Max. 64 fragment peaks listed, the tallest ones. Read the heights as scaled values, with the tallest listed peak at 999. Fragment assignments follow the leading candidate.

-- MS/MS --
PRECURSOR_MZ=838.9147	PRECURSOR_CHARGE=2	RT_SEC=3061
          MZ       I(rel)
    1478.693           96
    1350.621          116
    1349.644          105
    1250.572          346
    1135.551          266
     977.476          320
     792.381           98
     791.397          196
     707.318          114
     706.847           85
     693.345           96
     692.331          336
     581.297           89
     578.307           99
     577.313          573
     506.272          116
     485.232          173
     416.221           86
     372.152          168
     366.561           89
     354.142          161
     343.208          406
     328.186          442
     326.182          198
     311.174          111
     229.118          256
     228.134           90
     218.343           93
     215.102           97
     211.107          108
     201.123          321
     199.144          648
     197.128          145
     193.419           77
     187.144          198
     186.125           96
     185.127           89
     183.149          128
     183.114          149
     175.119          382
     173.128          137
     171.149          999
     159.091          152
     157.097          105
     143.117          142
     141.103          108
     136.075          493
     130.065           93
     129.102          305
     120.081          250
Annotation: 171.149 (a2+), 199.144 (b2+), 577.313 (y5+), 136.075 (immonium Y), 328.186 (b3+), 343.208 (y3+), 175.119 (y1+), 1250.572 (y11+), 692.331 (y6+), 201.123 (internal VE-CO), 977.476 (y8+), 1135.551 (y10+), 229.118 (internal VE), 326.182 (y3-NH3+), 791.397 (y7+), 159.091 (immonium W), 506.272 (y4+), 211.107 (internal VE-H2O), 1349.644 (y12+), 215.102 (internal VD), 1478.693 (y13+), 581.297 (b6-H2O+)
What it could be:
1) VVEVDGTWVDAYPAR - very high
Mods: none
Formula: C76H113N19O24
Matched intensity: 66%
Bonds covered: 11 of 14
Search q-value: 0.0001
Termini: one end was not made by the enzyme
Stretches of unproven order: G6-T7, P13-A14

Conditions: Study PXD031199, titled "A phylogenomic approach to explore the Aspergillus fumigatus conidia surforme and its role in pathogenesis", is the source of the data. Sample details: material: conidial surface peptides (trypsin shaving); medium: potato dextrose agar. Proteins were digested with trypsin. Instrument = Q Exactive HF.